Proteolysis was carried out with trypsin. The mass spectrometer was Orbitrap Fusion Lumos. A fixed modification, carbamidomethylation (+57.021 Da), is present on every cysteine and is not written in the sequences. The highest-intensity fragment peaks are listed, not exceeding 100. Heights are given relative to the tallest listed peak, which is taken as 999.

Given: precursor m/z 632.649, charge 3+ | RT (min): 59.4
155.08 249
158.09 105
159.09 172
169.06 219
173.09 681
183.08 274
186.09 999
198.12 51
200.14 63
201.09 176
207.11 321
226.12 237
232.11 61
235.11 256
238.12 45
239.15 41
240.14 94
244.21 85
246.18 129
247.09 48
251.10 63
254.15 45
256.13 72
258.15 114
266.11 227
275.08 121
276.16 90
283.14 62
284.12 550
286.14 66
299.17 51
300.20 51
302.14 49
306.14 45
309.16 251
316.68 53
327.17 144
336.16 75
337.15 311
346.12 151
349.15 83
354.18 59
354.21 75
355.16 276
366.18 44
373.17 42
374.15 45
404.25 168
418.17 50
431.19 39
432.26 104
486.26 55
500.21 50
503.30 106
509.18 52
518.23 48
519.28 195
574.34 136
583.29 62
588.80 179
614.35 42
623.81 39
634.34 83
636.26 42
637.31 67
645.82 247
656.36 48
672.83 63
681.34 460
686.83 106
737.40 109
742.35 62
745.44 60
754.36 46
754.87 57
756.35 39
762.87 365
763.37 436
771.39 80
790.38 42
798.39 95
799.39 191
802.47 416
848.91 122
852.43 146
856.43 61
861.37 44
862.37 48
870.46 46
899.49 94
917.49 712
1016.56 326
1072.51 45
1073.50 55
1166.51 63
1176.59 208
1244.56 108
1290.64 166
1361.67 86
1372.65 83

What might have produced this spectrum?
ANLPQKGDGYDYAAWVK
Conf.: 99%

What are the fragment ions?
y2	246.18
y3	432.26
y4	503.30
y5	574.34
y6	737.40
y7	852.43
y9	1072.51
y11	1244.56
y12	1372.65
y12²⁺	686.83
y14²⁺	799.39
b2	186.09
b3	299.17
y13-NH3²⁺	742.35
y14-H2O²⁺	790.38
b2-NH3	169.06
a2	158.09
internal-YAA	306.14
internal-PQK	354.21
internal-PQKGDG	583.29
imm W	159.09
y9 13C	1073.50

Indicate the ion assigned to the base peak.
m/z 186.09, ion b2, the first 2 residues (AN), charge 1+.